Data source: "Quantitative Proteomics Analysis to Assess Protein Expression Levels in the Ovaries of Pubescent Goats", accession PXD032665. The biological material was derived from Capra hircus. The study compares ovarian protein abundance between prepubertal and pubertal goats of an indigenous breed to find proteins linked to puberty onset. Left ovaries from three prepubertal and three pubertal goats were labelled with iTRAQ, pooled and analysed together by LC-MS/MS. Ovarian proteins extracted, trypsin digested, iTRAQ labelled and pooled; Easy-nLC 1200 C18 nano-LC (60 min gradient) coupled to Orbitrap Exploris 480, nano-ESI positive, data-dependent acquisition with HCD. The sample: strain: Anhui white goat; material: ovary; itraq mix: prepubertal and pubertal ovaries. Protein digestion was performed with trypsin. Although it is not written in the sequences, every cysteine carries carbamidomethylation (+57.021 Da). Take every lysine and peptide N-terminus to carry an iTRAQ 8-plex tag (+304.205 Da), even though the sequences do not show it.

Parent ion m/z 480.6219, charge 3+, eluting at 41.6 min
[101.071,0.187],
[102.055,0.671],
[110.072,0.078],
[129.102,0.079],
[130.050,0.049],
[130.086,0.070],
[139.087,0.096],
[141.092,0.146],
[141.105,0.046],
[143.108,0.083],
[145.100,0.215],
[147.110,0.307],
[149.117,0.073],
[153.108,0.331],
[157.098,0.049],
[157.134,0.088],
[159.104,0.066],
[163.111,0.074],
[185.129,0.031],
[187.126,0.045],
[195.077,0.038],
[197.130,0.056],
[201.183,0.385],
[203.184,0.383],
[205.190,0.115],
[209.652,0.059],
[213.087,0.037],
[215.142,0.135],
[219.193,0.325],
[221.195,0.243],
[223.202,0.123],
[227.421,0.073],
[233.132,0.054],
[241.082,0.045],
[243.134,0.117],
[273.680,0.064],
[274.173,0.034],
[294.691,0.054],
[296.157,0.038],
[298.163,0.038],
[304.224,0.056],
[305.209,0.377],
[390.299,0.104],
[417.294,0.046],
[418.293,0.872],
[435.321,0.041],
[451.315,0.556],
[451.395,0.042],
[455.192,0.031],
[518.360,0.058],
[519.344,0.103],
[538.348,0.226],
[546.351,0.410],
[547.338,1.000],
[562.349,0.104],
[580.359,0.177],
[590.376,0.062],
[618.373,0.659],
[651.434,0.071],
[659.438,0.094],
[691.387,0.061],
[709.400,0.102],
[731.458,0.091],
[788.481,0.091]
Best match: LEALEEK, 0.70 or IEAIEEK, 0.15 or LEAIEEK, 0.05 or IEALEEK, 0.05
Peak identities (top candidate):
mz,ion
547.338,b2
418.293,b1
102.055,Imm-E
618.373,b3
451.315,y1
305.209,cleaved tag
580.359,y2
390.299,a1
562.349,y2-18
519.344,a2
709.400,y3
731.458,b4
590.376,a3
691.387,y3-18